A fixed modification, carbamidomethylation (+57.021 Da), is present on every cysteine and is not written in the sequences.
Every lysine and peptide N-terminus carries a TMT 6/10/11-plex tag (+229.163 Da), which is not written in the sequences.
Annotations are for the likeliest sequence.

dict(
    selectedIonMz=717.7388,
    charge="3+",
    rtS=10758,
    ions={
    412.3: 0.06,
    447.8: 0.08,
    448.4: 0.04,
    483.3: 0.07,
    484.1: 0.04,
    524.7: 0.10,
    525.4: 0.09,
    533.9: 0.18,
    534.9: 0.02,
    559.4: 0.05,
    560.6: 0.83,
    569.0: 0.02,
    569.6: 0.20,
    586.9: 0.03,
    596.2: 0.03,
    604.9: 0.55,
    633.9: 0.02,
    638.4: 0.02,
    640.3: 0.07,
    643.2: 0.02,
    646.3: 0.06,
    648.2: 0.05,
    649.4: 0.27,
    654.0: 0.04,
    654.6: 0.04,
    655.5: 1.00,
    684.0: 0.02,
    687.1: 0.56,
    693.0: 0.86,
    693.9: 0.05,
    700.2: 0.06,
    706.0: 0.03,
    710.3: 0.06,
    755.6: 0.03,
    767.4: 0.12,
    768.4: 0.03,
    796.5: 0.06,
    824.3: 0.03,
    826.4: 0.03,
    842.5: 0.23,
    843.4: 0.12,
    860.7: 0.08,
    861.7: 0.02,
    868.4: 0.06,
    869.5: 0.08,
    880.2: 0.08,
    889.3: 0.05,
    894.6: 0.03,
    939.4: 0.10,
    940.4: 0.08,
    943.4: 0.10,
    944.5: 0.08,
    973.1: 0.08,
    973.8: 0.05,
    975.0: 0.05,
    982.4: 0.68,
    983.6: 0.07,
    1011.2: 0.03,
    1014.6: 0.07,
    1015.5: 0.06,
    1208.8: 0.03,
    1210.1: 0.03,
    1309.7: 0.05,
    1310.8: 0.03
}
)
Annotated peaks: 842.5: y8 | 943.4: y9 | 1014.6: y10 | 710.3: b5 | 894.6: b7 | 533.9: b9^2 | 569.6: b10^2 | 1208.8: b11 | 604.9: b11^2 | 1309.7: b12 | 655.5: b12^2 | 860.7: b16^2 | 982.4: b18^2 | 560.6: b10-H2O^2 | 880.2: b17-H2O^2 | 843.4: y8+i | 1310.8: b12+i
Candidate peptides: {"ALPQALAATAATPALEGWLG": "90%"}
PTMs: only the fixed ones | Monoisotopic mass: 2150.1938 Da | Mass error: +0.3 ppm | Explained intensity: 52% | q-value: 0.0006 | From protein: Leucine-rich repeat-containing protein 16 (PAPYR_6474, A0ABQ8UF81) | Neutral mass: 2150.195 Da | Residues the ladder does not order: A1-A5, L6-A7, A8-T9, P13-E16, G17-W18, L19-G20

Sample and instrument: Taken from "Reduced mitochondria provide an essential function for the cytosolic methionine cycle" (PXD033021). The sample was sourced from Paratrimastix pyriformis. Sample conditions: material: cells; tmt channels: differential centrifugation subcellular fractions (LOPIT). The digestion used trypsin. The instrument in this experiment was Orbitrap Fusion; ions were fragmented by CID. Low-resolution MS/MS; allow 0.5 m/z on fragment masses.